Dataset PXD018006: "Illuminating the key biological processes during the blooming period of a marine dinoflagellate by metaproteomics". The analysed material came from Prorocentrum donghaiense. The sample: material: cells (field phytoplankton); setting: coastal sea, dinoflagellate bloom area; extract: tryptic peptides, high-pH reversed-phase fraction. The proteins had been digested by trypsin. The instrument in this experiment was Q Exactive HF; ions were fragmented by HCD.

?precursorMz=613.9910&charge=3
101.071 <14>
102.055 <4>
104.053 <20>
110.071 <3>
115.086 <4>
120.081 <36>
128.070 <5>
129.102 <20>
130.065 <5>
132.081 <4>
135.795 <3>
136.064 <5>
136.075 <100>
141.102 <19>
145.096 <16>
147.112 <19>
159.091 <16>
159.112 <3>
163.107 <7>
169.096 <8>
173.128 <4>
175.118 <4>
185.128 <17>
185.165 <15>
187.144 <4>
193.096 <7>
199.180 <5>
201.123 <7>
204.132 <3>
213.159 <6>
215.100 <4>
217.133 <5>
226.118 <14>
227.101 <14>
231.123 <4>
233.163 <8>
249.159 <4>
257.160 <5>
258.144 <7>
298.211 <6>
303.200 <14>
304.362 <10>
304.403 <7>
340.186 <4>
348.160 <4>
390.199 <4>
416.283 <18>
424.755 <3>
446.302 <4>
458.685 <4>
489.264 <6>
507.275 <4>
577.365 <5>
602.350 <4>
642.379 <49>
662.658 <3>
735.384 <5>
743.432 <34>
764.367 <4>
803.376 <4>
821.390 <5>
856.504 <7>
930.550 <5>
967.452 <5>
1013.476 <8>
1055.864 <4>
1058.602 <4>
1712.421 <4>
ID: ISM[Oxidation]LATMGYITPELVGK, probability 0.85 / ISMLATM[Oxidation]GYITPELVGK, probability 0.10
These differ only in where the modification sits.
Chemical formula: C82H138N18O25S2 | Theoretical neutral mass: 1838.9522 Da | Intensity explained: 55% | Backbone bonds with an ion: 11 of 16 | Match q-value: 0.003 | Observed mass: 1838.951 Da
Assignments for the first candidate: E immonium (102.055) | M immonium (104.053) | y1-H2O (129.102) | Y immonium (136.075) | y1 (147.112) | a2 (173.128) | internal LA (185.128) | internal LV-CO (185.165) | b2 (201.123) | y2 (204.132) | internal LV (213.159) | internal PE (227.101) | y3 (303.200) | internal PEL (340.186) | b3 (348.160) | y4 (416.283) | y6 (642.379) | y7 (743.432) | b7 (764.367) | b8-H2O (803.376) | b8 (821.390) | y8 (856.504) | y10-H2O (1058.602)